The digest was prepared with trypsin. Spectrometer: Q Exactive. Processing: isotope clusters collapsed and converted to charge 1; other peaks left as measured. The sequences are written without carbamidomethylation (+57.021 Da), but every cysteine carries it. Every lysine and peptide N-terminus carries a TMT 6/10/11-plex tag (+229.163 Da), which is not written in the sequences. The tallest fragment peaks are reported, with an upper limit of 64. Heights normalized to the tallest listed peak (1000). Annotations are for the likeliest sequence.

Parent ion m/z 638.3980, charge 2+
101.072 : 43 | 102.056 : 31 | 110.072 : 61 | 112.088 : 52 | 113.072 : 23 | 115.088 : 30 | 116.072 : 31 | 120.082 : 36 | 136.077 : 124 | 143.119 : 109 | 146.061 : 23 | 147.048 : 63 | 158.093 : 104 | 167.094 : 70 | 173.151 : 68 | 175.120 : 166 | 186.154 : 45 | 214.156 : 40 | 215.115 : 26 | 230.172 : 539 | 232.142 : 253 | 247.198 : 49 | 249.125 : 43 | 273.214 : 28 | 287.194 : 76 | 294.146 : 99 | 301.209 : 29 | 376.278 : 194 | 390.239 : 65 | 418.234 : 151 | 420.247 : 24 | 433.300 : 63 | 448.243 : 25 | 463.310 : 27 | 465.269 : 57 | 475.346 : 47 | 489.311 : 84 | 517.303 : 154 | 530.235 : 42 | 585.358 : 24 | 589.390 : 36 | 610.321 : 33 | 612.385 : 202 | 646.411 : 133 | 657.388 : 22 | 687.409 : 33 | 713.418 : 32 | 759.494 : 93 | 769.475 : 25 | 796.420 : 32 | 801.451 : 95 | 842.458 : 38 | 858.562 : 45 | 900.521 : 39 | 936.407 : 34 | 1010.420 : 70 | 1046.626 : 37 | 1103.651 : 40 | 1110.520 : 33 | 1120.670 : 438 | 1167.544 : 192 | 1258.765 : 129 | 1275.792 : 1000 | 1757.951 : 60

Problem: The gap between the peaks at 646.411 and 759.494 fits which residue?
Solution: Peak-to-peak difference 113.083; matches leucine or isoleucine (L/I), residue mass 113.084.

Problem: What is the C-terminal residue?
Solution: Lysine, symbol K.

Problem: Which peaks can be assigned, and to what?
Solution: 230.17 tag ion, 287.19 b1, 376.28 y1, 390.24 a2, 418.23 b2, 475.35 y2, 489.31 a3, 517.30 b3, 589.39 y3, 646.41 y4, 687.41 b5, 759.49 y5, 801.45 b6, 858.56 y6, 900.52 b7, 1275.79 p

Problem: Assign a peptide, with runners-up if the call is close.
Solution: GMVIGNVK [99%]

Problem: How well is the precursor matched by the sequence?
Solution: The mass error is +2.2 ppm, as the calculated m/z is 638.3966.

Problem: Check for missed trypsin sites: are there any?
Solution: No, none.

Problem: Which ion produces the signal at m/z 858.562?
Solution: For m/z 858.562, the assignment is y6: the last 6 residues (VIGNVK), charge 1+.

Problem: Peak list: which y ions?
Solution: y1, y2, y3, y4, y5 and y6.